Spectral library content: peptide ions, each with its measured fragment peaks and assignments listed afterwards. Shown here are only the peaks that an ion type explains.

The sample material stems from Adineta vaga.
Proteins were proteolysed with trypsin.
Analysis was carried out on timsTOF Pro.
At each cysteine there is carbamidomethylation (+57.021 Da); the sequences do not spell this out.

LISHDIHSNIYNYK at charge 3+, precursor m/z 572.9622
225.10	15.7 SH internal
340.12	29.8 SHD internal
407.19	8.9 y3-NH3+
424.22	30.7 y3+
453.21	27.1 ISHD internal
468.56	6.2 y11+++
497.57	8.0 y12+++
509.25	8.3 b9++
566.30	33.1 b5+
570.25	15.6 y4-NH3+
576.30	7.9 y9++
587.28	39.6 y4+
633.81	7.2 y10++
679.38	12.2 b6+
693.83	6.4 y11-NH3++
702.35	14.7 y11++
704.36	8.4 b12++
736.85	16.5 y12-H2O++
745.85	100.0 y12++
802.40	26.5 y13++
901.45	32.1 y7+
1038.50	16.0 y8+
1151.58	13.5 y9+
Certainty: 0.99